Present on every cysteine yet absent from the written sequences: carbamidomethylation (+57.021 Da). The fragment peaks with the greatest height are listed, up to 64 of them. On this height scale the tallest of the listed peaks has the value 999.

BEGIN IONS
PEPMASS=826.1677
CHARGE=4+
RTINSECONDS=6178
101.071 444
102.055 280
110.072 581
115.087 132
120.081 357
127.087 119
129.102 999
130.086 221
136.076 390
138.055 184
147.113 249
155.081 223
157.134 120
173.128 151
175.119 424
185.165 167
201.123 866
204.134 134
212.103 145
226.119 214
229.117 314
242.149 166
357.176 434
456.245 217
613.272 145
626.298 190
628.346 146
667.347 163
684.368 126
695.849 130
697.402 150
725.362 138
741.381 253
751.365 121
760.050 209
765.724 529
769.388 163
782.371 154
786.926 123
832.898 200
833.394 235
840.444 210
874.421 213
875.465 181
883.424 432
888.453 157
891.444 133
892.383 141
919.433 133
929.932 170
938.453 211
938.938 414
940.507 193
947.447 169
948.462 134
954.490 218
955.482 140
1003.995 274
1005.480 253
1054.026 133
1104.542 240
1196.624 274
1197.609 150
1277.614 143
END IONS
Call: DLQVKPGESLEVIQTTDDTKVLCRNEEGK
Certainty: 99%
Modifications: only the fixed ones | Calculated mass: 3300.6508 Da | Mass error: -2.7 ppm | Explained intensity: 50% | Bond coverage: 17 of 28 | Protein's organism: Homo sapiens | Measured neutral mass: 3300.642 Da | Order not fixed by the main ion series: D1-L2, K5-P6, G7-S9, L10-E11, T19-K20, C23-E27
Fragment matches: 101.071: immonium Q | 102.055: immonium E | 129.102: y1-H2O | 130.086: y1-NH3 | 147.113: y1 | 201.123: a2 | 204.134: y2 | 229.117: b2 | 357.176: b3 | 456.245: b4 | 667.347: y11 2+ | 782.371: y13 2+ | 832.898: y14 2+ | 833.394: y14 2+ 13C | 874.421: y23 3+ | 883.424: y15 2+ | 892.383: y7 | 938.453: y16-H2O 2+ | 938.938: y16-NH3 2+ | 947.447: y16 2+ | 954.490: b9 | 1003.995: y17 2+ | 1005.480: y8 | 1104.542: y9 | 1196.624: b11

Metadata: Biological source: Homo sapiens. For digestion, trypsin was used. Fragmentation type: HCD.